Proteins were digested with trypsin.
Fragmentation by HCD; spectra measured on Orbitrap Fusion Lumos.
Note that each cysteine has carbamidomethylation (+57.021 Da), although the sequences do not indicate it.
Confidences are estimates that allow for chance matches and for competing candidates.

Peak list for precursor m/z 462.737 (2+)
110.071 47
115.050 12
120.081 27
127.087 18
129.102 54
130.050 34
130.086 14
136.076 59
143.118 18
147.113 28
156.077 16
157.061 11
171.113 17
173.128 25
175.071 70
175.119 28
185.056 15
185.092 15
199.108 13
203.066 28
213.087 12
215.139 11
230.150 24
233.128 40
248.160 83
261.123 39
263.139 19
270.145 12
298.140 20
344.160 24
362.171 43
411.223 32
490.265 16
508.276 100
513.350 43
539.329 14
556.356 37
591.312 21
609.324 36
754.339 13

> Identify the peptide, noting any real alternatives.
DSLTPYTK
Assignment confidence: 99%
Alternatives: nothing close

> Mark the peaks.
y1-18 at 129.10, y1-17 at 130.09, imm Y at 136.08, y1 at 147.11, internal-TP-28 at 171.11, a2 at 175.07, b2-18 at 185.06, internal-TP at 199.11, b2 at 203.07, internal-LT at 215.14, y2-18 at 230.15, internal-PY-28 at 233.13, y2 at 248.16, internal-PY at 261.12, b3-18 at 298.14, internal-TPY-18 at 344.16, internal-TPY at 362.17, y3 at 411.22, y4-18 at 490.27, y4 at 508.28, y5-18 at 591.31, y5 at 609.32

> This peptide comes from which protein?
Tyrosinase copper-binding domain-containing protein (O3P69_015398, A0AAW0T4D3), residues 419 to 426 (other genes whose proteins hold it: 3).

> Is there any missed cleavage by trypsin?
None were missed.